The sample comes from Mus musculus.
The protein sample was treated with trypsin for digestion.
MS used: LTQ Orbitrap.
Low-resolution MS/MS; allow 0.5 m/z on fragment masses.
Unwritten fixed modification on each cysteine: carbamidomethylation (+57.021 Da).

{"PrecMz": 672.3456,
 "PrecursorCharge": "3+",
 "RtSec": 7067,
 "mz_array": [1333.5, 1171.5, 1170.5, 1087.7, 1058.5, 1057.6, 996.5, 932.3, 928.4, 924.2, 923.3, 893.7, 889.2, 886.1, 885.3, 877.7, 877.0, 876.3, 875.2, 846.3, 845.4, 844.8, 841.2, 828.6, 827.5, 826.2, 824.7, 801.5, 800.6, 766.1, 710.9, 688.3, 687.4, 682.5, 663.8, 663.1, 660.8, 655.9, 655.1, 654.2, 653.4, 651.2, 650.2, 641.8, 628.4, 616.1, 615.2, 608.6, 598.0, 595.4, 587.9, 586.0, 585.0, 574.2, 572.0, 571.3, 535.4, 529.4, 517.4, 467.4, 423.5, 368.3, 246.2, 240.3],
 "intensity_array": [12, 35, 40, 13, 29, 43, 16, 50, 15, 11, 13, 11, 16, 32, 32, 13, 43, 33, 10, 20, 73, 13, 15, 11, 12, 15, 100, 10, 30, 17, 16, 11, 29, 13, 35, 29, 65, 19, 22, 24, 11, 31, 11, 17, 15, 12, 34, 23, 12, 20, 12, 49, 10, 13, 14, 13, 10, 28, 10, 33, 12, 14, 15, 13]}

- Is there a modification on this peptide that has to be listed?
  Yes. Mods: a heavy SILAC label on K17.

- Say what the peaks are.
  y2 240.3, y3 368.3, y4 467.4, y5 595.4, y6 682.5, y7 845.4, y7++ 423.5, y9 1087.7, y10++ 608.6, y15++ 885.3, b2 246.2, b5 574.2, b6 687.4, b7 800.6, b8 928.4, b9 1057.6, b9++ 529.4, b10 1170.5, b10++ 586.0, b12++ 710.9, b14++ 824.7, b16++ 932.3, y7-H2O 827.5, b13-H2O++ 766.1, b16-H2O++ 923.3, b6 isotope 688.3, b7 isotope 801.5, y7 isotope 846.3, b9 isotope 1058.5, b10 isotope 1171.5

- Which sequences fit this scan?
  - NMAEQIIQEIYSQVQSK[Label:13C(6)] (0.99)

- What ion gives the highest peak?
  For m/z 824.7, the assignment is b14++: the first 14 residues (NMAEQIIQEIYSQV), charge 2+.

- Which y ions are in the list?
  y2, y3, y4, y5, y6, y7, y9, y10 and y15.